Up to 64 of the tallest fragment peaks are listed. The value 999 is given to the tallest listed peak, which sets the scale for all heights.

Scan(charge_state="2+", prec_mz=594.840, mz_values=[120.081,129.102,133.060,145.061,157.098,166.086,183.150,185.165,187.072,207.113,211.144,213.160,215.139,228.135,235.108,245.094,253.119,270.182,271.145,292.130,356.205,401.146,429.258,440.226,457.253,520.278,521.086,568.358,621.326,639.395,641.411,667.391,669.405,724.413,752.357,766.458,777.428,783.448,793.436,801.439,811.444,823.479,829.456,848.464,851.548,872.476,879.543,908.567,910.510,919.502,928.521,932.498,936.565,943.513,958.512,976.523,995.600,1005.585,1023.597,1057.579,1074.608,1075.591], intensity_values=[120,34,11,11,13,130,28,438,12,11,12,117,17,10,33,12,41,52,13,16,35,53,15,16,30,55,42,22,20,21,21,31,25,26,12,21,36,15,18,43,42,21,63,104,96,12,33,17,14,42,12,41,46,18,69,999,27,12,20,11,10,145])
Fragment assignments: y1 +F = 166.086, y2 +S = 253.119, y5 +PIG = 520.278, y6 +T = 621.326, y7 +R = 777.428, y8 +A = 848.464, y9 +A = 919.502, y10 +G = 976.523, y11 +V = 1075.591, b2 +IV = 213.160, b3 +G = 270.182, b6 +AAR = 568.358, b7 +T = 669.405, b8 +P = 766.458, b9 +I = 879.543, b10 +G = 936.565, b11 +S = 1023.597, y2-H2O = 235.108, y3-H2O = 292.130, y10-H2O = 958.512, y11-H2O = 1057.579, b11-H2O = 1005.585, a2 = 185.165, a7 = 641.411, a9 = 851.548, a10 = 908.567, a11 = 995.600, internal VG-CO = 129.102, internal GS = 145.061, internal VG = 157.098, internal PI-CO = 183.150, internal PI = 211.144, internal VGA = 228.135, internal GAAR = 356.205, immonium F = 120.081
Proposed sequence: IVGAARTPIGSF
Confidence: 0.99
Other possibilities: none in contention
Molecular formula: C54H89N15O15 | Monoisotopic mass: 1187.6663 Da | Explained intensity: 82% | Backbone bonds with an ion: 11 of 11 | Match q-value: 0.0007 | Measured neutral mass: 1187.665 Da | Residues the ladder does not order: none

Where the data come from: Derived from Caenorhabditis elegans. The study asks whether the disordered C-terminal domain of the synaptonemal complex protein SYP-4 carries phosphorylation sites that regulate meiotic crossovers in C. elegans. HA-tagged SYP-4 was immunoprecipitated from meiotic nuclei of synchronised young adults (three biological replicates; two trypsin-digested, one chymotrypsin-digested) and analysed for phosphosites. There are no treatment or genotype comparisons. The sample: strain: syp-4::ha(ie29); gfp::cosa-1(meIs8); genotype: HA-tagged SYP-4, GFP-tagged COSA-1; material: meiotic nuclei from germline; time: young adult (48 hours after L1); medium: peptone-enriched nematode growth medium with E. coli OP50; treatment: bait: anti-HA antibody (SYP-4::HA); extract: anti-HA immunoprecipitation, in-gel digestion. The protein sample was treated with chymotrypsin for digestion.